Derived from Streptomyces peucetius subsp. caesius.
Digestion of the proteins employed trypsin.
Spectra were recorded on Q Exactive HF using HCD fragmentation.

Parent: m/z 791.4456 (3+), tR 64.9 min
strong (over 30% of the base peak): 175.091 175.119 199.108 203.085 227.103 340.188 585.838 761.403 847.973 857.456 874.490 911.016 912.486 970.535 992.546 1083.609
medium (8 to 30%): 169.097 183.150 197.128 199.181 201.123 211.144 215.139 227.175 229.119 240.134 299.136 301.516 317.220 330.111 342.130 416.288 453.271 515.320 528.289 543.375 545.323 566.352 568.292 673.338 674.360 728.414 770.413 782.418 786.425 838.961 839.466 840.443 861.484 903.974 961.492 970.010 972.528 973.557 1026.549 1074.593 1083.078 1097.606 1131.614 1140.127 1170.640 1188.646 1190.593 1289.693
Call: KAMLNDIAILTGGTVISEEVGLK (0.99)
Modifications: none; Theoretical neutral mass: 2371.3032 Da; Precursor mass error: +4.9 ppm; Explained intensity: 32%; Bonds covered: 15 of 22; From protein: Chaperonin GroEL (groL, A0ABY6I7C9); Location: 284-306; Species: Streptomyces peucetius; Observed mass: 2371.315 Da; Order not shown by the fragments: K1-D6, G21-K23
Peak labels: b9 at 970.535, y8 at 874.490, y7 at 761.403, b8 at 857.456, b10 at 1083.609, y12 at 1188.646, y3 at 317.220, y4 at 416.288, y9 at 973.557, b19-H2O++ at 970.010, y10 at 1074.593, b7 at 786.425, y11 at 1131.614, y5 at 545.323, y12-H2O at 1170.640, b6 at 673.338, y6 at 674.360, y13 at 1289.693, b8-NH3 at 840.443